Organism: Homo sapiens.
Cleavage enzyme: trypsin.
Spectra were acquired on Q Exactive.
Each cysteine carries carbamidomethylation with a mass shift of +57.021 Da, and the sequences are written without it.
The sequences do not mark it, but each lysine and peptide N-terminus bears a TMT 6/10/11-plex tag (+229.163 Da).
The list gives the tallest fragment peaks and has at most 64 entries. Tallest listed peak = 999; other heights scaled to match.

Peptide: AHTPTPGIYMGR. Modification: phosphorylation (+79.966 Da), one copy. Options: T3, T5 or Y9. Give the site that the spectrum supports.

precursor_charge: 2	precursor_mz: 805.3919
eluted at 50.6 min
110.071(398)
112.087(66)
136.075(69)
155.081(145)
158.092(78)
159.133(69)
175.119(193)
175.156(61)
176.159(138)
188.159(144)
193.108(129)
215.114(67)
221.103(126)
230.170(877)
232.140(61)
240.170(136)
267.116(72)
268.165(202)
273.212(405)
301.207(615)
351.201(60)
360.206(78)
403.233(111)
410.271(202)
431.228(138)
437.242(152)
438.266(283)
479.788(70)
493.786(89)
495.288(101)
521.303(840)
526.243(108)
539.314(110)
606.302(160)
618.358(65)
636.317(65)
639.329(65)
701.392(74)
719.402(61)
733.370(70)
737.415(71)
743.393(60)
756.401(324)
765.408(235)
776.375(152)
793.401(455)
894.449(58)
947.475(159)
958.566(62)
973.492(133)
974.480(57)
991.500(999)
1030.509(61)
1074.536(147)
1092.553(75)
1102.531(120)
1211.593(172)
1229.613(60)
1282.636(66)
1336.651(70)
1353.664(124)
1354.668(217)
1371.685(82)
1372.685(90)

Supporting ion data: y8 at 894.449 and y9 at 991.500. Fit: T3, not T5. There is a fit between y4 at 526.243, y7 at 793.401 and y9 at 991.500 and T3, and none between y4 at 526.243, y7 at 793.401 and y9 at 991.500 and Y9. The modification is located at T3, i.e. AHT[Phospho]PTPGIYMGR.

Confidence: 98%
Ions assigned: 991.500 [y9], 230.170 [whole tag], 521.303 [b3-H3PO4], 301.207 [b1], 793.401 [y7], 273.212 [a1], 110.071 [imm. H], 756.401 [parent-H3PO4++], 438.266 [b2], 268.165 [internal PGI], 410.271 [a2], 175.119 [y1], 1211.593 [y11-H3PO4], 606.302 [y11-H3PO4++], 437.242 [b7-H3PO4++], 776.375 [y7-NH3], 1074.536 [y10-H3PO4], 155.081 [internal PG], 431.228 [internal PGIY], 973.492 [y9-H2O], 526.243 [y4], 493.786 [b8-H3PO4++], 158.092 [y1-NH3], 136.075 [imm. Y], 215.114 [y2-NH3], 112.087 [imm. R-NH3], 618.358 [b4-H3PO4], 639.329 [y5], 232.140 [y2], 719.402 [b5-H3PO4], 894.449 [y8], 974.480 [y9-NH3]